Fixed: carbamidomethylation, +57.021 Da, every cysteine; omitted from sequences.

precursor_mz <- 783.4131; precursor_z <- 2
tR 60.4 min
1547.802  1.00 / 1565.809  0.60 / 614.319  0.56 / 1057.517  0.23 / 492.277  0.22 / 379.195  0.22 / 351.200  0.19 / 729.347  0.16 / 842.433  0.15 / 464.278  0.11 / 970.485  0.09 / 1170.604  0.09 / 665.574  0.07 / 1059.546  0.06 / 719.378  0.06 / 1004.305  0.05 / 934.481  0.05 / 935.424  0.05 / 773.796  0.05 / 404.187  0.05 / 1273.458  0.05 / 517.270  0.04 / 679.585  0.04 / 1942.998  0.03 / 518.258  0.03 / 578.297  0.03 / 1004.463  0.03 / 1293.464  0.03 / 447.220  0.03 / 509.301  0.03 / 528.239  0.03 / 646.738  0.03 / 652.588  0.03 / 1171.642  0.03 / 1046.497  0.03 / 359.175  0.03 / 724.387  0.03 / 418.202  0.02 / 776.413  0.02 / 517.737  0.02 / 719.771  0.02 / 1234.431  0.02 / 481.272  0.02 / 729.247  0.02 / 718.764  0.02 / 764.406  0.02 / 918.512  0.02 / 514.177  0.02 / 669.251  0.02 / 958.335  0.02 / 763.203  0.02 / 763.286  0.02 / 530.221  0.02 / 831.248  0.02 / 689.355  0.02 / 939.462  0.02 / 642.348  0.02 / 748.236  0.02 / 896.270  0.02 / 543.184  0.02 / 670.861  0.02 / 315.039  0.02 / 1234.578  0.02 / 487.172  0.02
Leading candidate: QPGIISQLDPVNER
Match probability: 99%
Elemental formula: C67H112N20O23
Calculated mass: 1564.8209 Da
Precursor error: -5.9 ppm
Explained intensity: 50%
Backbone bonds with an ion: 11 of 13
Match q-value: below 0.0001
Protein: ATP-dependent RNA helicase A (DHX9, Q28141)
Species: Bos taurus
Neutral mass: 1564.812 Da
Order not fixed by the main ion series: N12-R14
Peaks accounted for:
1547.802  1.00 ? / 1565.809  0.60 precursor / 614.319  0.56 y5 / 1057.517  0.23 y9 / 492.277  0.22 b5-NH3 / 379.195  0.22 b4-NH3 / 351.200  0.19 ? / 729.347  0.16 y6 / 842.433  0.15 y7 / 464.278  0.11 ? / 970.485  0.09 y8 / 1170.604  0.09 y10 / 665.574  0.07 ? / 1059.546  0.06 ? / 719.378  0.06 y13++ / 1004.305  0.05 ? / 934.481  0.05 b9-H2O / 935.424  0.05 ? / 773.796  0.05 ? / 404.187  0.05 ? / 1273.458  0.05 ? / 517.270  0.04 y4 / 679.585  0.04 ? / 1942.998  0.03 ? / 518.258  0.03 ? / 578.297  0.03 ? / 1004.463  0.03 ? / 1293.464  0.03 ? / 447.220  0.03 ? / 509.301  0.03 b5 / 528.239  0.03 ? / 646.738  0.03 ? / 652.588  0.03 ? / 1171.642  0.03 ? / 1046.497  0.03 ? / 359.175  0.03 ? / 724.387  0.03 b7 / 418.202  0.02 y3 / 776.413  0.02 ? / 517.737  0.02 ? / 719.771  0.02 ? / 1234.431  0.02 ? / 481.272  0.02 ? / 729.247  0.02 ? / 718.764  0.02 ? / 764.406  0.02 ? / 918.512  0.02 ? / 514.177  0.02 ? / 669.251  0.02 ? / 958.335  0.02 ? / 763.203  0.02 ? / 763.286  0.02 ? / 530.221  0.02 ? / 831.248  0.02 ? / 689.355  0.02 ? / 939.462  0.02 ? / 642.348  0.02 y11++ / 748.236  0.02 ? / 896.270  0.02 ? / 543.184  0.02 ? / 670.861  0.02 y12++ / 315.039  0.02 ? / 1234.578  0.02 ? / 487.172  0.02 ?

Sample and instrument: Taxon: Bos taurus. The study follows proteome changes across preimplantation development of bovine embryos produced in vivo in superovulated, inseminated donor cows. Pools of embryos at successive stages (8-12 cell, morula, compact morula, blastocyst in these runs) were compared by label-free spectral counting, with pairwise comparisons between consecutive stages. Experimental condition: strain: Holstein (donor dams); material: pooled embryos; setting: developed in vivo; time: blastocyst. The protease here was trypsin. Source instrument: timsTOF Pro.